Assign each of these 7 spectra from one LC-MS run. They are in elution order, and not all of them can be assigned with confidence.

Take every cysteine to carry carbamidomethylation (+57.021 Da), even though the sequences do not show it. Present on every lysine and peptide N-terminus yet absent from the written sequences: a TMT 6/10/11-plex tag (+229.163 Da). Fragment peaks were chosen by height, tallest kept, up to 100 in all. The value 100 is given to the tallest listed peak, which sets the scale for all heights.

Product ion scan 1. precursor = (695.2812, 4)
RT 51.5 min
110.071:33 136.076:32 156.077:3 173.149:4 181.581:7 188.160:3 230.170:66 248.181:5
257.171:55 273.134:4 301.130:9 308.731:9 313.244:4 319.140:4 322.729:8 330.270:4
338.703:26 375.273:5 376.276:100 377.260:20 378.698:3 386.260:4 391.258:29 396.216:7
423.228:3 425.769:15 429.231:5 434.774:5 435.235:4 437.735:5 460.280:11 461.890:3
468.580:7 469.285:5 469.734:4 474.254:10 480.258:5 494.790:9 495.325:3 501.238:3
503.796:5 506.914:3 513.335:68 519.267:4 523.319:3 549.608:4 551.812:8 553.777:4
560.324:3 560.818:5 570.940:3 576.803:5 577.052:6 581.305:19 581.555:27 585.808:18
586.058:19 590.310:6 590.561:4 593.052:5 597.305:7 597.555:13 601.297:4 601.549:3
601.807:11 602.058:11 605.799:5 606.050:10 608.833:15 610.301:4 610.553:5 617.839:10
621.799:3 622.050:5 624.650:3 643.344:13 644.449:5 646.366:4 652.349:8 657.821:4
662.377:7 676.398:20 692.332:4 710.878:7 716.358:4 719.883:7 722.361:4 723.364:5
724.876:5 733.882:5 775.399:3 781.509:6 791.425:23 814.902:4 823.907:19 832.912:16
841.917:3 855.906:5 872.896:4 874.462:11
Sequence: GKHSS[+79.9663]S[+79.9663]NNS[+79.9663]Y[+79.9663]M[+15.9949]DYHK
Estimated probability: 35%
Close rivals: GKHS[+79.9663]SS[+79.9663]NNS[+79.9663]Y[+79.9663]M[+15.9949]DYHK (30%); GKHS[+79.9663]S[+79.9663]S[+79.9663]NNS[+79.9663]YM[+15.9949]DYHK (15%); GKHS[+79.9663]S[+79.9663]S[+79.9663]NNSY[+79.9663]M[+15.9949]DYHK (5%)
Positional isomers that this scan does not fully resolve.
Taxon: Plasmodium falciparum | Neutral mass: 2777.096 Da
Peaks accounted for for the leading candidate: 110.071 (imm H), 136.076 (imm Y), 230.170 (intact tag), 257.171 (y2^2+), 273.134 (internal-YH-28), 301.130 (internal-YH), 322.729 (b2^2+), 338.703 (y3^2+), 376.276 (y1), 391.258 (b3^2+), 396.216 (y4^2+), 425.769 (b4-18^2+), 434.774 (b4^2+), 437.735 (y5-64^2+), 469.285 (b5-98^2+), 469.734 (y5^2+), 495.325 (y2-18), 513.335 (y2), 644.449 (b2), 676.398 (y3), 781.509 (b3), 791.425 (y4), 874.462 (y5-64)

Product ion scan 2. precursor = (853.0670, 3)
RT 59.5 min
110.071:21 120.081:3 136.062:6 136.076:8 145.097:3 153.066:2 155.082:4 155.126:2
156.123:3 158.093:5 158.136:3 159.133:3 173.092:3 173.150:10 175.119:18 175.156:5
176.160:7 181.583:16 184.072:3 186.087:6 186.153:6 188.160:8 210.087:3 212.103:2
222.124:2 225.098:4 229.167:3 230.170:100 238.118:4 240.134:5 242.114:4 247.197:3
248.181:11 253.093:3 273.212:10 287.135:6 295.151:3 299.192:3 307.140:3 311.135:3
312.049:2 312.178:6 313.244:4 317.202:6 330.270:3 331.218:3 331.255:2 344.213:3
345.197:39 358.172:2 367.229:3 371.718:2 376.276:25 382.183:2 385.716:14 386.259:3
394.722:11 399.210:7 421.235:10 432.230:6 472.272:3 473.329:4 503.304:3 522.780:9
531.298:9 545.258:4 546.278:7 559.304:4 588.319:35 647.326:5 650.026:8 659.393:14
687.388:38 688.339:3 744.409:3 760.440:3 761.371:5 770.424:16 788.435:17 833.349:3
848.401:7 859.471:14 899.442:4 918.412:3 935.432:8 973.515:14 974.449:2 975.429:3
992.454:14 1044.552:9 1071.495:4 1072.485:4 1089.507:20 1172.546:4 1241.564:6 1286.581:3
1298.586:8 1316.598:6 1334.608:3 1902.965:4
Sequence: N[+0.9840]SVGVT[+79.9663]ANAVGSTPGSSNTFSHR
Estimated probability: 90%
Taxon: Plasmodium falciparum | Neutral mass: 2556.179 Da
Peaks accounted for: 110.071 (imm H), 120.081 (imm F), 158.093 (y1-17), 175.119 (y1), 230.170 (intact tag), 242.114 (internal-PGS), 295.151 (y2-17), 312.178 (y2), 317.202 (a1), 345.197 (b1), 382.183 (y3-17), 399.210 (y3), 432.230 (b2), 503.304 (a3), 531.298 (b3), 545.258 (y10^2+), 546.278 (y4), 588.319 (b4), 647.326 (y5), 659.393 (a5), 687.388 (b5), 761.371 (y6), 770.424 (b6-98), 848.401 (y7), 918.412 (y8-17), 935.432 (y8), 974.449 (y9-18), 975.429 (y9-17), 992.454 (y9), 1071.495 (y10-18), 1072.485 (y10-17), 1089.507 (y10), 1172.546 (y11-18), 1316.598 (y13-18), 1334.608 (y13)

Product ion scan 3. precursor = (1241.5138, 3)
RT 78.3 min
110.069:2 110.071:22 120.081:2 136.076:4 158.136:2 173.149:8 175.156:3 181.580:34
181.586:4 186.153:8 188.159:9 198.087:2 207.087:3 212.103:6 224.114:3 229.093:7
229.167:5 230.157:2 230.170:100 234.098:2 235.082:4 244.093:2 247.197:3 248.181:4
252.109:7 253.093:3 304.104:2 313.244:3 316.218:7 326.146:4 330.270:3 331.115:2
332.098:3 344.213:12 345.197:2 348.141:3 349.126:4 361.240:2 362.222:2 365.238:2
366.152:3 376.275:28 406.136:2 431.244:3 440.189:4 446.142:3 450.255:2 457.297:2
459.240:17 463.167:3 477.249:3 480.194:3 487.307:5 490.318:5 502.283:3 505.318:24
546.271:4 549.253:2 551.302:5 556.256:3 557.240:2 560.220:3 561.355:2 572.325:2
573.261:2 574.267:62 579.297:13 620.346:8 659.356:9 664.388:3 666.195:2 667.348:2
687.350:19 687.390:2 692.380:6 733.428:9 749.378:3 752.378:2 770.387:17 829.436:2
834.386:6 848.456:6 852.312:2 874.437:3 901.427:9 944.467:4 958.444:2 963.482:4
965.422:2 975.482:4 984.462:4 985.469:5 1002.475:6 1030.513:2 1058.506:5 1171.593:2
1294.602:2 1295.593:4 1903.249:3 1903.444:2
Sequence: NDDIM[+15.9949]MT[+79.9663]PNNNHNNNTEDFSDDDLDEK at M+1
Estimated probability: 40%
Close rivals: NDDIM[+15.9949]MTPNNNHNNNTEDFS[+79.9663]DDDLDEK at M+1 (20%)
Positional isomers that this scan does not fully resolve.
Neutral mass: 3721.520 Da (M+1 peak)
Peaks accounted for for the leading candidate: 110.071 (imm H), 120.081 (imm F), 230.170 (intact tag), 316.218 (a1), 326.146 (internal-PNN), 344.213 (b1), 366.152 (internal-NNH), 376.275 (y1), 431.244 (a2), 440.189 (internal-PNNN), 459.240 (b2), 480.194 (internal-NNNH), 487.307 (y2-18), 505.318 (y2), 546.271 (a3), 556.256 (b3-18), 557.240 (b3-17), 574.267 (b3), 620.346 (y3), 659.356 (a4), 687.350 (b4), 733.428 (y4), 770.387 (b5-64), 834.386 (b5), 848.456 (y5), 901.427 (b6-64), 963.482 (y6), 965.422 (b6), 1294.602 (y9-18), 1295.593 (y9-17)

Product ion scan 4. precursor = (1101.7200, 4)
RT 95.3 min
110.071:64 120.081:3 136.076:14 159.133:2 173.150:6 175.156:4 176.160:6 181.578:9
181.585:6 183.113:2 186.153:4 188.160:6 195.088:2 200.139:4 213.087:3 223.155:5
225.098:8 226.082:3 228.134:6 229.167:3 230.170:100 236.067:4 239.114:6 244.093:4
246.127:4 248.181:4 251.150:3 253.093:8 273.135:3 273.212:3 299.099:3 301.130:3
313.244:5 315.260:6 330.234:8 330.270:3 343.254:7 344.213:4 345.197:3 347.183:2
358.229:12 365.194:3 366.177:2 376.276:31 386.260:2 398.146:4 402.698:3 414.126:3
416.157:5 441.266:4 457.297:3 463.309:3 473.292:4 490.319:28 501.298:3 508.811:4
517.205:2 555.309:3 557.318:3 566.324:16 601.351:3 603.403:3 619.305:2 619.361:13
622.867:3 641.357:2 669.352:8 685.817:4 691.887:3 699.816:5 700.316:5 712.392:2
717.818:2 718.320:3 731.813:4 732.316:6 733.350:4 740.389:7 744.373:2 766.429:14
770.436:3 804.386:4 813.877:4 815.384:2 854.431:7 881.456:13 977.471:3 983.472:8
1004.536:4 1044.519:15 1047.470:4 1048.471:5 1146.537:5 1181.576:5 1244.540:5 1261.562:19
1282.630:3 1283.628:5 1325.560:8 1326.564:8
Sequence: QM[+15.9949]NNANEYDHININYDS[+79.9663]NDECLETHYDFENK
Estimated probability: 70%
Close rivals: QM[+15.9949]NNANEYDHININY[+79.9663]DSNDECLETHYDFENK (20%); QM[+15.9949]NNANEYDHININYDSNDECLET[+79.9663]HYDFENK (5%)
Positional isomers that this scan does not fully resolve.
Taxon: Plasmodium falciparum | Neutral mass: 4402.851 Da
Peaks accounted for for the leading candidate: 110.071 (imm H), 120.081 (imm F), 136.076 (imm Y), 230.170 (intact tag), 330.234 (a1), 358.229 (b1), 365.194 (internal-HIN), 366.177 (internal-DHI), 376.276 (y1), 416.157 (internal-YDH), 441.266 (b2-64), 473.292 (y2-17), 490.319 (y2), 517.205 (internal-THYD), 555.309 (b3-64), 601.351 (y3-18), 619.305 (b3), 619.361 (y3), 669.352 (b4-64), 731.813 (b10^2+), 732.316 (b10^2+ 13C), 733.350 (b4), 740.389 (b5-64), 766.429 (y4), 804.386 (b5), 854.431 (b6-64), 881.456 (y5), 983.472 (b7-64), 1044.519 (y6), 1047.470 (b7), 1048.471 (b7 13C), 1146.537 (b8-64), 1181.576 (y7), 1261.562 (b9-64), 1282.630 (y8), 1325.560 (b9), 1326.564 (b9 13C)

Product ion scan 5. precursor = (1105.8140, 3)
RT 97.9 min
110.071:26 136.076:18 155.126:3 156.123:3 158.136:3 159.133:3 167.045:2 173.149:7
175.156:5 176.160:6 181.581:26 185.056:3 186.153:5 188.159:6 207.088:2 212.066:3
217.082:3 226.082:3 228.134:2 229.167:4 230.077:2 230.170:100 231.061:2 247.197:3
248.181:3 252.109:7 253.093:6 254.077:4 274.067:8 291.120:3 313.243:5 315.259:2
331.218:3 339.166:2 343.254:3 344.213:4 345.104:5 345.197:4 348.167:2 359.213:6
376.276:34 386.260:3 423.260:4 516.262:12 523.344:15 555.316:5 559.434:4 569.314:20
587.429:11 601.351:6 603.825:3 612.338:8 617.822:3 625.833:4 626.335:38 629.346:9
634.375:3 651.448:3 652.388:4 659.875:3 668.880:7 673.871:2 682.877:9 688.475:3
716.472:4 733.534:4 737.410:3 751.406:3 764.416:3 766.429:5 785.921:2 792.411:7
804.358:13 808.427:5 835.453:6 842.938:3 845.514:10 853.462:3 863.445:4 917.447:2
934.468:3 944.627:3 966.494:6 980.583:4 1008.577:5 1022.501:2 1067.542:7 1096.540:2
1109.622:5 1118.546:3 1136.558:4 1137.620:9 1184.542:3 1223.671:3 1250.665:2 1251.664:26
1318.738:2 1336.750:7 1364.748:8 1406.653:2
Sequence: KEEYENIHNS[+79.9663]SNS[+79.9663]TMS[+79.9663]NEFK
Estimated probability: 45%
Close rivals: KEEYENIHNS[+79.9663]S[+79.9663]NSTMS[+79.9663]NEFK (30%); KEEYENIHNS[+79.9663]SNS[+79.9663]T[+79.9663]MSNEFK (10%); KEEYENIHNSS[+79.9663]NS[+79.9663]TMS[+79.9663]NEFK (5%)
Positional isomers that this scan does not fully resolve.
Taxon: Plasmodium falciparum | Neutral mass: 3314.420 Da
Peaks accounted for for the leading candidate: 110.071 (imm H), 136.076 (imm Y), 228.134 (internal-NI), 230.170 (intact tag), 252.109 (internal-HN), 376.276 (y1), 423.260 (b3^2+), 523.344 (y2), 559.434 (a1), 569.314 (b5^2+), 587.429 (b1), 617.822 (b6-17^2+), 626.335 (b6^2+), 634.375 (y3-18), 652.388 (y3), 673.871 (b7-18^2+), 682.877 (b7^2+), 688.475 (a2), 716.472 (b2), 751.406 (b8^2+), 766.429 (y4), 808.427 (b9^2+), 835.453 (y5-98), 842.938 (b10-98^2+), 845.514 (b3), 966.494 (y6-98), 980.583 (a4), 1008.577 (b4), 1067.542 (y7-98), 1109.622 (a5), 1137.620 (b5), 1223.671 (a6), 1251.664 (b6), 1336.750 (a7), 1364.748 (b7)

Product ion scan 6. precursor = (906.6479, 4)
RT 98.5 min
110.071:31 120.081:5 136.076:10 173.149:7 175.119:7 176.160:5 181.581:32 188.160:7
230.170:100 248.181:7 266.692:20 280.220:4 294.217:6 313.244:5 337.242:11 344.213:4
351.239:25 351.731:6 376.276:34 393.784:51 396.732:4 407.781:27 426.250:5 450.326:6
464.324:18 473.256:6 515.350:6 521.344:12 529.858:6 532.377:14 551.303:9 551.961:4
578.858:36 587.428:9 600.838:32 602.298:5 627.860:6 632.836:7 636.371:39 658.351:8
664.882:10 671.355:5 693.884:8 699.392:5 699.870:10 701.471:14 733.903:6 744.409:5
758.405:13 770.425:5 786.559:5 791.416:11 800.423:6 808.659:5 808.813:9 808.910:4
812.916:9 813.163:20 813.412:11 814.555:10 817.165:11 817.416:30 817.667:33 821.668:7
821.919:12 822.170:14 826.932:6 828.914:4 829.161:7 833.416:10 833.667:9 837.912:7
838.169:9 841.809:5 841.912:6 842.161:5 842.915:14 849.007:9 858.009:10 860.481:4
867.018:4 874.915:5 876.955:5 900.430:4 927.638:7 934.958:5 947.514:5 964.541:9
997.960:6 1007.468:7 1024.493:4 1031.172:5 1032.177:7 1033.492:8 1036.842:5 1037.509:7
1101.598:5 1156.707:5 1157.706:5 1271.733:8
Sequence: KNILNDDGS[+79.9663]S[+79.9663]DGNDT[+79.9663]DVHSM[+15.9949]FDRK
Estimated probability: 90%
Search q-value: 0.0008 | Taxon: Plasmodium falciparum | Neutral mass: 3622.562 Da
Peaks accounted for: 110.071 (imm H), 120.081 (imm F), 230.170 (intact tag), 266.692 (y2^2+), 294.217 (b1^2+), 351.239 (b2^2+), 376.276 (y1), 407.781 (b3^2+), 464.324 (b4^2+), 515.350 (y2-17), 521.344 (b5^2+), 532.377 (y2), 578.858 (b6^2+), 587.428 (b1), 600.838 (y8-64^2+), 627.860 (b7-17^2+), 632.836 (y8^2+), 636.371 (b7^2+), 664.882 (b8^2+), 699.392 (b9-98^2+), 701.471 (b2), 786.559 (a3), 814.555 (b3), 874.915 (y13-98^2+), 927.638 (b4), 964.541 (y6-64), 1101.598 (y7-64), 1156.707 (b6), 1157.706 (b6 13C), 1271.733 (b7)

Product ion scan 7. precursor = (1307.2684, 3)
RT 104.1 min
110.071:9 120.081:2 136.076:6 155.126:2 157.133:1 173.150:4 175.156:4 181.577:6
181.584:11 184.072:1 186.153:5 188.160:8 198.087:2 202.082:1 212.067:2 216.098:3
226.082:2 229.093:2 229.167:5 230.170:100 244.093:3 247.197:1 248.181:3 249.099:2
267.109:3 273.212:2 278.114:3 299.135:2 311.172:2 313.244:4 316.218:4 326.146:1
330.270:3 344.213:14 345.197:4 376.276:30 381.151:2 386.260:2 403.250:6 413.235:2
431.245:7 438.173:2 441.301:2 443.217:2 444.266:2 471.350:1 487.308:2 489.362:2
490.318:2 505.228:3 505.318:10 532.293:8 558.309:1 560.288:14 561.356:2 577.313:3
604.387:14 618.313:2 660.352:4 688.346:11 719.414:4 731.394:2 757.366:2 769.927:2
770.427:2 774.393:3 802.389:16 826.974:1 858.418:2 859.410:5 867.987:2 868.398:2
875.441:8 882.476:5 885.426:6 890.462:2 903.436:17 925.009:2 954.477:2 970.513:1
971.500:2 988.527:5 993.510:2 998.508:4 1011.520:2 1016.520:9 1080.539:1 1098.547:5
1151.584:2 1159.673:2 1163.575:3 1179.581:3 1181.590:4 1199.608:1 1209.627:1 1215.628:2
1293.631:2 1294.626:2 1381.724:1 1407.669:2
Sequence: NSEQNTIYNNS[+79.9663]S[+79.9663]ITNTIKT[+79.9663]SEYDVEK
Estimated probability: 15%
Close rivals: NSEQNTIYNNS[+79.9663]SIT[+79.9663]NTIKT[+79.9663]SEYDVEK (10%); NSEQNTIYNNS[+79.9663]SITNT[+79.9663]IKT[+79.9663]SEYDVEK (10%); NSEQNTIYNNSS[+79.9663]IT[+79.9663]NTIKT[+79.9663]SEYDVEK (10%)
Positional isomers that this scan does not fully resolve.
Neutral mass: 3918.783 Da
Peaks accounted for for the leading candidate: 136.076 (imm Y), 198.087 (internal-NT-18), 216.098 (internal-NT), 229.093 (internal-NN), 230.170 (intact tag), 278.114 (internal-YN), 316.218 (a1), 344.213 (b1), 376.276 (y1), 403.250 (a2), 413.235 (b2-18), 431.245 (b2), 471.350 (internal-IK), 487.308 (y2-18), 505.318 (y2), 532.293 (a3), 560.288 (b3), 604.387 (y3), 660.352 (a4), 688.346 (b4), 719.414 (y4), 769.927 (y9-98^2+), 770.427 (y9-98^2+ 13C), 774.393 (a5), 802.389 (b5), 875.441 (a6), 882.476 (y5), 885.426 (b6-18), 903.436 (b6), 988.527 (a7), 993.510 (y6-18), 998.508 (b7-18), 1011.520 (y6), 1016.520 (b7), 1080.539 (y7-18), 1098.547 (y7), 1151.584 (a8), 1179.581 (b8), 1181.590 (y8-98), 1293.631 (b9), 1294.626 (b9 13C), 1407.669 (b10)

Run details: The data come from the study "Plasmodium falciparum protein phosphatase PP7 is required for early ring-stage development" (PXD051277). The biological material was derived from Plasmodium falciparum 3D7. The peptides result from digestion with trypsin. MS/MS on Orbitrap Eclipse, fragmentation by HCD.